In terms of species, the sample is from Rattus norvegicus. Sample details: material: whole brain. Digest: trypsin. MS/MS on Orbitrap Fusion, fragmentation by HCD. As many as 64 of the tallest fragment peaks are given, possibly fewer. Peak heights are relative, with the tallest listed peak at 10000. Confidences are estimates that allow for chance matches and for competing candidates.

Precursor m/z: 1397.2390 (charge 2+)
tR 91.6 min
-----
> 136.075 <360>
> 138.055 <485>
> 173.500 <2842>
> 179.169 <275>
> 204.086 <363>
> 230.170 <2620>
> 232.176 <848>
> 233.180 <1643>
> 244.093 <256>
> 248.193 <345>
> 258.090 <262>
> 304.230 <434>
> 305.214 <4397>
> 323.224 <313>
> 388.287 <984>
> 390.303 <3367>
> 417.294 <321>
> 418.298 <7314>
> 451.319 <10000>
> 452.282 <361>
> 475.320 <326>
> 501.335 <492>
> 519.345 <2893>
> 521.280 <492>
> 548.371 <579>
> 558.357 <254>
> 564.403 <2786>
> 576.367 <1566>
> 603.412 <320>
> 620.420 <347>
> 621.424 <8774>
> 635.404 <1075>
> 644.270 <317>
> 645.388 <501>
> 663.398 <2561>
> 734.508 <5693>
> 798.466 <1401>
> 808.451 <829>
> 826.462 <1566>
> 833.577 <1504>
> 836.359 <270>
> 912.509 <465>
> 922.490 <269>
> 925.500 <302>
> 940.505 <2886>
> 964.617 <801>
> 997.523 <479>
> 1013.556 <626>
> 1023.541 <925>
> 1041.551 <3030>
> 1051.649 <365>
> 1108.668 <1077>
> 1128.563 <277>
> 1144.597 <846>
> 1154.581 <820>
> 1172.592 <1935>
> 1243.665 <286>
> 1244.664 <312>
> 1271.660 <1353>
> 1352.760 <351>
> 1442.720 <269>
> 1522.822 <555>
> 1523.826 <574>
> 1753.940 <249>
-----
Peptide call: (+304.21)-LTGSYNTMVGNNEGSMVLGLK(+304.21)
Est. probability: 99%
Precursor mass error: -2.3 ppm | Bond coverage: 18 of 20 | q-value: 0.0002 | Protein's organism: Rattus norvegicus | Precursor neutral mass: 2792.463 Da | Order taken from the database: G10-N11, N12-E13
Matched peaks: Y immonium at 136.075; internal-NE at 244.093; intact tag at 305.214; a1 at 390.303; b1 at 418.298; y1 at 451.319; b2-H2O at 501.335; b2 at 519.345; a3 at 548.371; b3-H2O at 558.357; y2 at 564.403; b3 at 576.367; y3-H2O at 603.412; y3 at 621.424; a4 at 635.404; b4-H2O at 645.388; b4 at 663.398; y4 at 734.508; a5 at 798.466; b5-H2O at 808.451; b5 at 826.462; y5 at 833.577; a6 at 912.509; b6-H2O at 922.490; b6 at 940.505; y6 at 964.617; a7 at 1013.556; b7-H2O at 1023.541; b7 at 1041.551; y7 at 1051.649; y8 at 1108.668; a8 at 1144.597; b8-H2O at 1154.581; b8 at 1172.592; a9 at 1243.665; a9 isotope at 1244.664; b9 at 1271.660; b11 at 1442.720; y12 at 1522.822; y12 isotope at 1523.826